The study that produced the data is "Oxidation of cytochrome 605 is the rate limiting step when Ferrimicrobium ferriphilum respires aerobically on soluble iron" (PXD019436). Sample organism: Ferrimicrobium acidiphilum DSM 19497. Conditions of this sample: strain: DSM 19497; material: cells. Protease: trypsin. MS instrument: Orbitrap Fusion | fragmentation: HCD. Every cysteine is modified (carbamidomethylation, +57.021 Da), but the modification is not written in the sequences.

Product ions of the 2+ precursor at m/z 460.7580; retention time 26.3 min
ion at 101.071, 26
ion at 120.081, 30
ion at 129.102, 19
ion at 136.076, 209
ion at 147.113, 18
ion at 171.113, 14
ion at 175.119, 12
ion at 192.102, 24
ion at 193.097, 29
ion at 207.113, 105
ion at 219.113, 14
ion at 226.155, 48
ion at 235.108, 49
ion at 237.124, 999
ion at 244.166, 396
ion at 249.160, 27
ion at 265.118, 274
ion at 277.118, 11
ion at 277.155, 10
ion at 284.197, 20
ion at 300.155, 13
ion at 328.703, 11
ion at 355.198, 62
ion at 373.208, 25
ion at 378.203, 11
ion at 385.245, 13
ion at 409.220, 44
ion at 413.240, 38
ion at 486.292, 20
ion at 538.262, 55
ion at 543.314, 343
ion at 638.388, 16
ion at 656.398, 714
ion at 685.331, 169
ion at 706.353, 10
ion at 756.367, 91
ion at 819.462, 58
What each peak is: [(237.124, "a2+"), (656.398, "y6+"), (244.166, "y2+"), (543.314, "y5+"), (265.118, "b2+"), (136.076, "Y immonium"), (355.198, "y3-H2O+"), (819.462, "y7+"), (226.155, "y2-H2O+"), (413.240, "internal LGLE"), (249.160, "internal YL-CO"), (373.208, "y3+"), (284.197, "internal LGL"), (486.292, "y4+"), (129.102, "y1-H2O+"), (147.113, "y1+"), (638.388, "y6-H2O+"), (171.113, "internal LG"), (300.155, "internal GLE"), (378.203, "b3+"), (328.703, "y6++"), (277.155, "internal YL")]
Leading candidate: TYLGLEPK, confident
Formula: C43H69N9O13; Calculated mass: 919.5015 Da; Precursor error: -0.0 ppm; Matched intensity: 83%; Bond coverage: 7 of 7; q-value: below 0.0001; Protein match: Succinate dehydrogenase flavoprotein subunit (sdhA, A0A0D8FVX5); Organism: Ferrimicrobium acidiphilum; Order not fixed by the main ion series: none